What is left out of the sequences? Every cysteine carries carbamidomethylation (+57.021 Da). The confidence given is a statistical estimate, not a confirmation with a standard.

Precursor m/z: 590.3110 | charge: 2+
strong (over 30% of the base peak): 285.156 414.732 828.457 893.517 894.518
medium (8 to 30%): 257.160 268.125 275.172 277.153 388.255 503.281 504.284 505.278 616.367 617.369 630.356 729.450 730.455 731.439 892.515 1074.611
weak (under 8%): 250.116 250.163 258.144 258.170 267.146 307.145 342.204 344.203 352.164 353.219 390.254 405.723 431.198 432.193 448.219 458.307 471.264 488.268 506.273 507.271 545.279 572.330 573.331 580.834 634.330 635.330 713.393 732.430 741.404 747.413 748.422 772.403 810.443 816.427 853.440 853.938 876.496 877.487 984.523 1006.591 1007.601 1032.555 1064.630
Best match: FGFPTGDAVLR
Conf.: 99%
Other contenders: nothing close
Theoretical neutral mass: 1178.6084 Da | Mass error: -0.8 ppm | Order taken from the database: P4-T5, A8-R11
Peak identities: 352.164 is b3+, 405.723 is y8-H2O++, 414.732 is y8++, 458.307 is y4+, 488.268 is y9++, 573.331 is y5+, 630.356 is y6+, 713.393 is y7-H2O+, 810.443 is y8-H2O+, 828.457 is y8+, 1032.555 is y10+
Looks chimeric with: NGIYIIDLQK (2+, m/z 588.83): 275.172 is y2+, 285.156 is b3+, 388.255 is y3+, 448.219 is b4+, 503.281 is y4+, 616.367 is y5+, 729.450 is y6+, 892.515 is y7+

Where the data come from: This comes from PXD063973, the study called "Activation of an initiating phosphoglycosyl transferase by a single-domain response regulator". The sample was sourced from Myxococcus xanthus DK 1622. Conditions of this sample: strain: DK1622 background; material: cells. Digestion enzyme: trypsin. Mass spectrometer: Orbitrap Exploris 480. Fragmentation method: HCD.